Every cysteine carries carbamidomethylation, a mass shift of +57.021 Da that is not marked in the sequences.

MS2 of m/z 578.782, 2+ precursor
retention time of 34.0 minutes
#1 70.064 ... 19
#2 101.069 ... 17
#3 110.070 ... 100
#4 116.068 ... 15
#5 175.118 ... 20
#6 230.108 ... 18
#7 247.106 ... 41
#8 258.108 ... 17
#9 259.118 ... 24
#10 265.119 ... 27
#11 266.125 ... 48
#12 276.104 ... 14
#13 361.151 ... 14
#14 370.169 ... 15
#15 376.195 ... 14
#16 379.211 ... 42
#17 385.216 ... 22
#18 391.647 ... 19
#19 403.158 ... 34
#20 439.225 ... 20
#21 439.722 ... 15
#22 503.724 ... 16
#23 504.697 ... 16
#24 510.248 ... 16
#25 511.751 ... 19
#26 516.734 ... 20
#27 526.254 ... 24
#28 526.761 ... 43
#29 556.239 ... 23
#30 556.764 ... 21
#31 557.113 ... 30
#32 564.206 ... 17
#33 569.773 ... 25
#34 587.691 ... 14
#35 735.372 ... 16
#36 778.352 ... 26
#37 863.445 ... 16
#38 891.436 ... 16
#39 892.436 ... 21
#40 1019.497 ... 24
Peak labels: 110.070 -> imm H, 266.125 -> b2, 379.211 -> b3, 778.352 -> y6, 569.773 -> precursor-H2O^2, 1019.497 -> y8, 175.118 -> y1, 70.064 -> imm P, 101.069 -> imm Q, 510.248 -> b4, 891.436 -> y7, 370.169 -> y3-NH3
Suggested sequence: HQIMPYPDR
Confidence in the match: 0.99
Molecular formula: C51H77N15O14S | Matched intensity: 39% | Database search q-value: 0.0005 | Residues whose order the peaks leave open: P5-D8

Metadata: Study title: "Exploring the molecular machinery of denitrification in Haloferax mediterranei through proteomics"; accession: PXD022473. The sample originates from Haloferax mediterranei ATCC 33500. Recorded for this sample: strain: R-4 (ATCC 33500); material: membrane fraction (detergent micelles); genotype: wild type; treatment: anaerobic with 50 mM nitrate (denitrifying); time: 6 days anaerobic incubation; medium: 20% salt water with 0.5% yeast extract; extract: Triton X-100 solubilised membrane proteins; method: reversed-phase peptide LC, positive ESI QTOF, Auto MS/MS. Proteins were digested with trypsin. The data were collected using CID fragmentation.